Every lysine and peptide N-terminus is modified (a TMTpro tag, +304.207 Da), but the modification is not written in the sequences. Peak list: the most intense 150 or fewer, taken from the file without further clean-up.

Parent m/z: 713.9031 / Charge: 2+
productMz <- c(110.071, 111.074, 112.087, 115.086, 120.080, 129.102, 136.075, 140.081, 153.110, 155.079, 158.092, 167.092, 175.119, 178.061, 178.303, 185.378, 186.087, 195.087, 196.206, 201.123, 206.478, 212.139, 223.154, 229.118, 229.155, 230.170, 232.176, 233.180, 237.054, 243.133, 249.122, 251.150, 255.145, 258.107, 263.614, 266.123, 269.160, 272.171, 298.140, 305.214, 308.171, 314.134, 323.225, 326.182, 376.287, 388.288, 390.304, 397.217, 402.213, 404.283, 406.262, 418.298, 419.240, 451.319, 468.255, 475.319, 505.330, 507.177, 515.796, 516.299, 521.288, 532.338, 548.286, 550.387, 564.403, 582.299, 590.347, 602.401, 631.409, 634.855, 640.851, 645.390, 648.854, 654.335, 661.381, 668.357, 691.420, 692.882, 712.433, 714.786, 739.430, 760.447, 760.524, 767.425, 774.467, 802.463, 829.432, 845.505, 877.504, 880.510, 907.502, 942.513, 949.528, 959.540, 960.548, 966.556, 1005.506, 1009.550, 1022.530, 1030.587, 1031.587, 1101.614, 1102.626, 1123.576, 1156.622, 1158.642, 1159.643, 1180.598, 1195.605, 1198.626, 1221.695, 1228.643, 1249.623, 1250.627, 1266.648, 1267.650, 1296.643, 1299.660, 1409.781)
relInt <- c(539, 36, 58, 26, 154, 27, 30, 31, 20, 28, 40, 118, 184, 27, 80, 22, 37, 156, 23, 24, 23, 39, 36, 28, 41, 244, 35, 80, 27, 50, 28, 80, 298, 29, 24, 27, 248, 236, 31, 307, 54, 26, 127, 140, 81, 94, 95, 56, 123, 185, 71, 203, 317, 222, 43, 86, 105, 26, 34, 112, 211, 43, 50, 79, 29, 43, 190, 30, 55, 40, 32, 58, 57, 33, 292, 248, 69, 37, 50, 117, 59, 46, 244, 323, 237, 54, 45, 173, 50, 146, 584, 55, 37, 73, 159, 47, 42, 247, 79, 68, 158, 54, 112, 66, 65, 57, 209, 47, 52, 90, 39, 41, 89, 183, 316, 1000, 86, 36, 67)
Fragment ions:
mz,ion
269.160,y2
326.182,y3
397.217,y4
468.255,y5
582.299,y6
404.283,b1
475.319,b2
590.347,b3
661.381,b4
774.467,b5
845.505,b6
959.540,b7
1030.587,b8
1101.614,b9
1158.642,b10
251.150,y2-H2O
308.171,y3-H2O
1005.506,y11-H2O
942.513,b7-NH3
376.287,a1
258.107,int(ADA)
266.123,int(AGH)
110.071,immonium H
305.214,intact tag
111.074,immonium H iso1
Sequence: VADALANAAGHL
Assignment confidence: 99%
Molecular formula: C56[13C]7H104N16[15N]2O19 | Mass error: +1.1 ppm | Matched intensity: 24% | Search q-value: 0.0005 | Neutral mass: 1425.792 Da

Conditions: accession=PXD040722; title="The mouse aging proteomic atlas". Source organism: Mus musculus. The protease here was trypsin. Mass spectrometer used: Orbitrap Fusion Lumos.